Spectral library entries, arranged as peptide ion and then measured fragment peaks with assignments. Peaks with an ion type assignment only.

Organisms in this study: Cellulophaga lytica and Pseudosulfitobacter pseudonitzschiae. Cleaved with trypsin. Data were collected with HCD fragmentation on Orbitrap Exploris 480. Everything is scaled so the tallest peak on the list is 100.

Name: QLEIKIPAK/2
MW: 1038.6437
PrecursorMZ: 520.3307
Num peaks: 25
101.071 5 a_1
102.055 14 immonium E
129.102 43 y_1-H2O
130.086 12 y_1-NH3
147.113 29 y_1
214.155 26 a_2
218.150 8 y_2
224.141 8 b_2-H2O
225.124 7 b_2-NH3
242.151 8 b_2
315.203 70 y_3
353.180 9 b_3-H2O
354.166 11 b_3-NH3
390.754 6 y_7-H2O^2
428.288 14 y_4
484.316 12 int LEIK
511.325 87 precursor-H2O^2
511.820 100 precursor-NH3^2
556.384 20 y_5
594.365 8 b_5-H2O
669.468 16 y_6
707.442 6 b_6-H2O
708.433 21 b_6-NH3
798.511 36 y_7
876.530 6 b_8-NH3
Reliability: 0.99

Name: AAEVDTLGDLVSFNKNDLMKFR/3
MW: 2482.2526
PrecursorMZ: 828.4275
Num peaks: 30
102.055 17 immonium E
115.087 40 a_2
120.081 12 immonium F
143.081 69 b_2
171.113 12 int LG
175.119 13 y_1
201.087 11 int AE
272.124 78 b_3
343.199 12 a_4
371.190 14 b_4
587.273 10 b_6
694.417 14 y_5
700.362 25 b_7
749.899 14 y_12^2
750.397 16 y_12^2 isotope
806.440 26 y_13^2
863.954 15 y_14^2
892.463 98 y_15^2
923.480 15 y_7
949.003 44 y_16^2
999.530 50 y_17^2
1048.048 15 y_18-H2O^2
1048.540 23 y_18-NH3^2
1051.577 11 y_8
1057.049 100 y_18^2
1098.075 12 y_19-NH3^2
1106.583 55 y_19^2
1165.618 11 y_9
1171.097 20 y_20^2
1399.723 29 y_11
Reliability: 0.99

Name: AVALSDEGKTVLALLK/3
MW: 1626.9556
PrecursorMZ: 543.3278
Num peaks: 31
129.102 10 y_1-H2O
130.086 4 y_1-NH3
143.118 100 a_2
147.113 14 y_1
157.133 17 int AL-CO
171.113 45 b_2
185.128 10 int AL
186.125 2 int GK
203.066 2 int SD
242.150 11 b_3
260.197 13 y_2
332.109 2 int SDE
373.280 5 y_3
387.188 3 int ALSD
444.318 7 y_4
527.336 3 y_10-H2O^2
536.341 6 y_10^2
557.401 5 y_5
593.856 6 y_11^2
628.368 3 y_12-H2O^2
637.372 38 y_12^2
656.473 4 y_6
693.915 25 y_13^2
720.428 4 y_14-H2O^2
729.433 81 y_14^2
757.519 12 y_7
885.611 3 y_8
942.636 10 y_9
1071.678 4 y_10
1186.701 3 y_11
1273.732 10 y_12
Reliability: 0.99